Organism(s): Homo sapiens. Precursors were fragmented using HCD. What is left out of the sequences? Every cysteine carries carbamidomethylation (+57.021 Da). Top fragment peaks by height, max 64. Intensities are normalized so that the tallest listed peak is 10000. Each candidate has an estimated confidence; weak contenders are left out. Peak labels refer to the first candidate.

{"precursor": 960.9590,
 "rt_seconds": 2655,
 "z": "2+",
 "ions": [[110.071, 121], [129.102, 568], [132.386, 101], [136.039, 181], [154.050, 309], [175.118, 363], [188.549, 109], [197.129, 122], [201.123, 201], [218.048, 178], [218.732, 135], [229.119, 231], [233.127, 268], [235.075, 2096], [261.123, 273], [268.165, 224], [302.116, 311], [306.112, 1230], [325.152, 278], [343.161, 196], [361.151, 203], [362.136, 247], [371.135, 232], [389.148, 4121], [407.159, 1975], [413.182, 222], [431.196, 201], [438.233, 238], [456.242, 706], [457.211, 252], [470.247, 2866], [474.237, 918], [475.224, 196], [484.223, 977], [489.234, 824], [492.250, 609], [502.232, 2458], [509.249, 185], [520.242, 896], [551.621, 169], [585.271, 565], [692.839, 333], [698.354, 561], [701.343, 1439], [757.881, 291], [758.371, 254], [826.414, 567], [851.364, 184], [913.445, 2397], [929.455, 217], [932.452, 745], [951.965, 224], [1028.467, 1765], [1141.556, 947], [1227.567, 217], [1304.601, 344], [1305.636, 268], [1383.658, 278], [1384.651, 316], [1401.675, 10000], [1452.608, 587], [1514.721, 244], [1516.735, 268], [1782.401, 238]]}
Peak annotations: {"y1": 175.118, "y4": 470.247, "y5": 585.271, "y6": 698.354, "y8": 826.414, "y9": 913.445, "y10": 1028.467, "y11": 1141.556, "y13": 1401.675, "y13++": 701.343, "y14++": 757.881, "b2": 235.075, "b3": 306.112, "b4": 407.159, "b5": 520.242, "y13-H2O": 1383.658, "y13-NH3": 1384.651, "b4-CH4SO": 343.161, "b4-H2O": 389.148, "b5-CH4SO": 456.242, "b5-H2O": 502.232, "a5": 492.250, "precursor-H2O++": 951.965, "LD-CO internal": 201.123, "LD internal": 229.119, "PY-CO internal": 233.127, "PY internal": 261.123, "PYLD internal": 489.234, "H immonium": 110.071}
Putative peptide: SM[Oxidation]ATLPYLDSGALDGTHR [secure, 99%]
PTMs: oxidation on M2; Molecular formula: C81H129N23O29S; Calculated monoisotopic mass: 1919.9047 Da; Precursor error: -0.7 ppm; Backbone bonds with an ion: 12 of 17; From protein: CMP-N-acetylneuraminate-beta-galactosamide-alpha-2,3-sialyltransferase 2 (ST3GAL2, Q16842); Residues: 30-47; Taxon: Homo sapiens; Observed mass: 1919.903 Da